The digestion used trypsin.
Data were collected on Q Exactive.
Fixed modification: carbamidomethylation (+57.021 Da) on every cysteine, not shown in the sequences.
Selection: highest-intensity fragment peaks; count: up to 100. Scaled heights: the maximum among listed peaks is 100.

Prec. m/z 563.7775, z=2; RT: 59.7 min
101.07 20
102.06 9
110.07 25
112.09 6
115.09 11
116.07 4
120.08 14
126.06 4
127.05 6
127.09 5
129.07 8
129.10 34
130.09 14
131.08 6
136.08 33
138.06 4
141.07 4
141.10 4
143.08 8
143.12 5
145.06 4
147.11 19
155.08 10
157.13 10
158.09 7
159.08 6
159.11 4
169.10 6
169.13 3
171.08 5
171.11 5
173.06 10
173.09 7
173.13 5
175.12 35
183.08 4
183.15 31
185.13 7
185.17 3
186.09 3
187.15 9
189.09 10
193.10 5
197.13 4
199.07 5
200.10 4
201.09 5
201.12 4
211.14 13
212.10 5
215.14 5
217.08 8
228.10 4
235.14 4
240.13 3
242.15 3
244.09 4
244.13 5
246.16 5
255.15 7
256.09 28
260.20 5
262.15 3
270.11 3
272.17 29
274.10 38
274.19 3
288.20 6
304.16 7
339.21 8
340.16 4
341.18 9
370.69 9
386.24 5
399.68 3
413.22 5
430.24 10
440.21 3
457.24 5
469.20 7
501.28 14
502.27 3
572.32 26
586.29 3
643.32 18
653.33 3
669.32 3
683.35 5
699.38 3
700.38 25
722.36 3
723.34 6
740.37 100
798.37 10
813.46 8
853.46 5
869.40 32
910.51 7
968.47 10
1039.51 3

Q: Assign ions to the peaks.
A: 175.12 (y1 +R); 272.17 (y2 +P); 586.29 (y5 +GQE); 643.32 (y6 +G); 740.37 (y7 +P); 370.69 (y7++); 853.46 (y8 +L); 173.06 (b2 +GD); 274.10 (b3 +T); 158.09 (y1-NH3); 255.15 (y2-NH3); 722.36 (y7-H2O); 723.34 (y7-NH3); 256.09 (b3-H2O); 145.06 (a2); 212.10 (int(PGG)); 340.16 (int(PGGQ)); 469.20 (int(PGGQE)); 101.07 (imm. Q); 102.06 (imm. E); 112.09 (imm. R-NH3)

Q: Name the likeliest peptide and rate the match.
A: GDTLPGGQEPR
Certainty: near certain
Runners-up: nothing close
Probable co-eluting peptide: SEPLQAAPASR, 2+, precursor 563.80. Ions: 217.08 (b2); 262.15 (y2); 430.24 (y4); 501.28 (y5); 572.32 (y6); 700.38 (y7); 813.46 (y8); 910.51 (y9)